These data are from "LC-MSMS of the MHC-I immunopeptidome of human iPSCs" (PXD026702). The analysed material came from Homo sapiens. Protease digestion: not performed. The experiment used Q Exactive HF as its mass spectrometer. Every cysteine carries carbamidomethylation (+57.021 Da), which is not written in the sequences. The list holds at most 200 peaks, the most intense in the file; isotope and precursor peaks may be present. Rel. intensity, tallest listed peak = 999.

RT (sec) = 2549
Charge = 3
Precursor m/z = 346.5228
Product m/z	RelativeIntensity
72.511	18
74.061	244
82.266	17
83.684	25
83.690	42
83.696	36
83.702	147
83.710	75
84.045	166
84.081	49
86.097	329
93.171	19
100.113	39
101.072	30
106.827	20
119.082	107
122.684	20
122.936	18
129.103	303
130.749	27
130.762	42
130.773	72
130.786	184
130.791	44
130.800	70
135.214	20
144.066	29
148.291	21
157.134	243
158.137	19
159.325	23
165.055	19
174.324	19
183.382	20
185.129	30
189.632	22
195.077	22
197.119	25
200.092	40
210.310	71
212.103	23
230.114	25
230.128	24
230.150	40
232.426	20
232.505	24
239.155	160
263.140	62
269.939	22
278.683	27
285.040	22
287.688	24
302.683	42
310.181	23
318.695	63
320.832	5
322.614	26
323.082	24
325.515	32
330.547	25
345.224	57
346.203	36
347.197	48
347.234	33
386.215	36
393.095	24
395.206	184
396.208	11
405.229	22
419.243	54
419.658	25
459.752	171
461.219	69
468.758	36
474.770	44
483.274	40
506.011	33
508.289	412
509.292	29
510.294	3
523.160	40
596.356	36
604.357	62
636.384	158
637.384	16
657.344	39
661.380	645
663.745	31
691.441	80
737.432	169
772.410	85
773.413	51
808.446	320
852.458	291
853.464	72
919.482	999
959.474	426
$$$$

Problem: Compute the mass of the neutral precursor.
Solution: That works out to 1036.547 Da: (m/z − 1.00728) × 3.

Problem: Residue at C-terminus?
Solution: F (phenylalanine).

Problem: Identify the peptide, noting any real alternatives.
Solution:
- TQFGGKRPF | 0.99

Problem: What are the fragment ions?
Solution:
mz,ion
74.06,a1
84.05,Q-NH3 immonium
84.08,K-NH3 immonium
101.07,Q immonium
212.10,b2-H2O
230.11,b2
263.14,y2
302.68,y5 2+
419.24,y3
468.76,y8 2+
604.36,y5
661.38,y6
808.45,y7
919.48,y8-NH3